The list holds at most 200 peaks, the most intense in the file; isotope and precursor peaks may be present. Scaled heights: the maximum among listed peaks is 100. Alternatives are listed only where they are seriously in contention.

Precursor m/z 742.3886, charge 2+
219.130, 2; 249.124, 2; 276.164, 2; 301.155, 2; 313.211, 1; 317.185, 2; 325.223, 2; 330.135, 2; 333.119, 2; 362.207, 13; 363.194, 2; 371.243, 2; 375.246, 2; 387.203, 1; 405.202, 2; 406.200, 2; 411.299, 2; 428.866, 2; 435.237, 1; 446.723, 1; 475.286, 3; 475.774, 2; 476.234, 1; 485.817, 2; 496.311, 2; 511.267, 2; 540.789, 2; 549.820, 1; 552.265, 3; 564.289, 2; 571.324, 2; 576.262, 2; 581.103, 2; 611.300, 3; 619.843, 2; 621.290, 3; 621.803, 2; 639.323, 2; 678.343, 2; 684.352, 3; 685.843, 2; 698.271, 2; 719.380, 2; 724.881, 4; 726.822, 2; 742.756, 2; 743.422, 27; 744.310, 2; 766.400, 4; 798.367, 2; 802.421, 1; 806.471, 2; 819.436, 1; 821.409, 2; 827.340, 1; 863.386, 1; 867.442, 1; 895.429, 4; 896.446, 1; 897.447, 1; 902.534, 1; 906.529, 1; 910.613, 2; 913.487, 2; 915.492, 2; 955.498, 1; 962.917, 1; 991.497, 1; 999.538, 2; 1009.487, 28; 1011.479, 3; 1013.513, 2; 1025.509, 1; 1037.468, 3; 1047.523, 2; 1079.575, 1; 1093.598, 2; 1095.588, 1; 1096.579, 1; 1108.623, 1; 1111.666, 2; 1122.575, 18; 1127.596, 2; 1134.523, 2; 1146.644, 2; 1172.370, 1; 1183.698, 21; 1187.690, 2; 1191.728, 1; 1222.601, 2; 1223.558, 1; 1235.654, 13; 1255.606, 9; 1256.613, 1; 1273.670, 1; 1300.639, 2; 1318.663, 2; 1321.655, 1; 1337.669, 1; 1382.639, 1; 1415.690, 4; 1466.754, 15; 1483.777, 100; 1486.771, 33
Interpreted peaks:
b2	249.12
b3	362.21
y3	405.20
b4	475.29
y4	552.27
b5-H2O	571.32
y5	766.40
y6	895.43
b7-NH3	915.49
y7	1009.49
b8	1079.58
y8	1122.58
y9	1235.65
b10	1337.67
parent	1483.78
Likeliest peptide: TFILNEK[hydroxyisobutyryl]FEEK
Probability correct: 0.90
Modifications: hydroxyisobutyrylation on K7 | Chemical formula: C69H106N14O22 | Theoretical neutral mass: 1482.7606 Da | Error: +1.4 ppm | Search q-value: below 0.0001 | Protein match: Small ribosomal subunit protein mS39 (Ptcd3, Q14C51) | Position in protein: 301-311 | Species: Mus musculus | Observed mass: 1482.763 Da | Order not shown by the fragments: T1-F2

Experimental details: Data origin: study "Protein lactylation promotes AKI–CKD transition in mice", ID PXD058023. Sample source (organism): Mus musculus. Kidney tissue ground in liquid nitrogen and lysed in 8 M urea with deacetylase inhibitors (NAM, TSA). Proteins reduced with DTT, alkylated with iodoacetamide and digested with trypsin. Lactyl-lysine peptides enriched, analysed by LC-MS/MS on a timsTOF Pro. Digestion was done with trypsin. The instrument in this experiment was timsTOF Pro. The peak lists were processed by MaxQuant, which moves fragments of known charge to their 1+ m/z.